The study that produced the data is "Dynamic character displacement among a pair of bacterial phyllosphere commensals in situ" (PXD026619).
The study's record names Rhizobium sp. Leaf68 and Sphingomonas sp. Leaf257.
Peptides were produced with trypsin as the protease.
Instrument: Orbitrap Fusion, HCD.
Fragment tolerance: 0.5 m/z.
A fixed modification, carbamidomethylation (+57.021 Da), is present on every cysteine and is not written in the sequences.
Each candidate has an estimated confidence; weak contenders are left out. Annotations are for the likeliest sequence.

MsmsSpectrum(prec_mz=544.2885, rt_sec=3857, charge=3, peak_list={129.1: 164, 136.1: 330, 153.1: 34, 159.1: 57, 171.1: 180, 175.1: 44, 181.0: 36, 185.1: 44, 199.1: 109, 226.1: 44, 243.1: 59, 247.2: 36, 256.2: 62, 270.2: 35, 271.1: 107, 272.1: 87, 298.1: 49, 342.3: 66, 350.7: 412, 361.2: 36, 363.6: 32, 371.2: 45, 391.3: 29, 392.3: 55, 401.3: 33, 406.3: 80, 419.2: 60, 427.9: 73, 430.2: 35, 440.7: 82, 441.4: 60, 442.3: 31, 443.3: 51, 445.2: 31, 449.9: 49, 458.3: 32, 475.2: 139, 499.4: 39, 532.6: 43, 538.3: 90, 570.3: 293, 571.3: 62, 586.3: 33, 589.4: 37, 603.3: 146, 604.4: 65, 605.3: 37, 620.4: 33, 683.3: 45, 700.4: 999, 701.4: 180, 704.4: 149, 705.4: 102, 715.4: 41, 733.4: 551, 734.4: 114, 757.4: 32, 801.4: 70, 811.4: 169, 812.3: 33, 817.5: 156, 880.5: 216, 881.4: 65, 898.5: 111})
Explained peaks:
* 175.1 = y1 +R
* 361.2 = y2 +W
* 475.2 = y3 +N
* 603.3 = y4 +Q
* 700.4 = y5 +P
* 350.7 = y5^2
* 801.4 = y6 +T
* 401.3 = y6^2
* 898.5 = y7 +P
* 449.9 = y7^2
* 499.4 = b4
* 570.3 = b5 +A
* 733.4 = b6 +Y
* 586.3 = y4-NH3
* 683.3 = y5-NH3
* 880.5 = y7-H2O
* 298.1 = b2-NH3
* 715.4 = b6-H2O
* 538.3 = p-H2O^3
* 136.1 = imm. Y
* 159.1 = imm. W
* 571.3 = b5 M+1
* 604.4 = y4 M+1
* 701.4 = y5 M+1
* 734.4 = b6 M+1
Candidates:
1. KWIAAYPTPQNWR - high, 99%
PTMs: none; Precursor error: +1.3 ppm; Bond coverage: 9 of 12; Measured neutral mass: 1629.844 Da; Stretches of unproven order: K1-A4